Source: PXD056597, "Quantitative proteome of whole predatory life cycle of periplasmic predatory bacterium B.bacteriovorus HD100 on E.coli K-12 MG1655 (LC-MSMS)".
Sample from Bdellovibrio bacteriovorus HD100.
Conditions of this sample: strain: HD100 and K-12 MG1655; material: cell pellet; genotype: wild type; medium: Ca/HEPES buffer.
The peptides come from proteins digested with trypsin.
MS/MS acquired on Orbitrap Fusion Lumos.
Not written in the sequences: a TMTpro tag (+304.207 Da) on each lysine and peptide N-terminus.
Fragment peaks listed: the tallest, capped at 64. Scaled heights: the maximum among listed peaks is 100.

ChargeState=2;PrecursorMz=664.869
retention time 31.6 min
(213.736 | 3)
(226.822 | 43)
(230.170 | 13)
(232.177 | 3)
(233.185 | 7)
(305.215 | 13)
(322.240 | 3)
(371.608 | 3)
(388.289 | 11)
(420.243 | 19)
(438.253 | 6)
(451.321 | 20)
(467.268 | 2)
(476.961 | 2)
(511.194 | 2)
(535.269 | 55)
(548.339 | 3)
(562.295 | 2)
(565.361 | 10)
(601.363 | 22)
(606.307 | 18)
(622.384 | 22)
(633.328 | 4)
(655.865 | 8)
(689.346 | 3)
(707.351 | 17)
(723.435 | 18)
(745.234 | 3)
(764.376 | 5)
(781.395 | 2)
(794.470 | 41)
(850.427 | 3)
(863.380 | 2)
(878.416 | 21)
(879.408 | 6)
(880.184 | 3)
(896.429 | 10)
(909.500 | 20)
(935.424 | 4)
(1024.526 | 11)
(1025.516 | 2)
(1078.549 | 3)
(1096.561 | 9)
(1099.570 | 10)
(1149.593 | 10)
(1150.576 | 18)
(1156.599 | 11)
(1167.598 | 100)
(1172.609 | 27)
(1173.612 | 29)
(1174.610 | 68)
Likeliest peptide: DDATGNK
Certainty: 0.99
Modifications: only the fixed ones
Bonds covered: 6 of 6
Source protein: Major outer membrane protein (Bd0427, Q6MQN4)
What each peak is:
y1	451.321
y2	565.361
y3	622.384
y4	723.435
y5	794.470
y6	909.500
b1	420.243
b2	535.269
b3	606.307
b4	707.351
b5	764.376
b6	878.416
y2-NH3	548.339
b4-H2O	689.346
a6	850.427
prec-H2O++	655.865
cleaved tag	305.215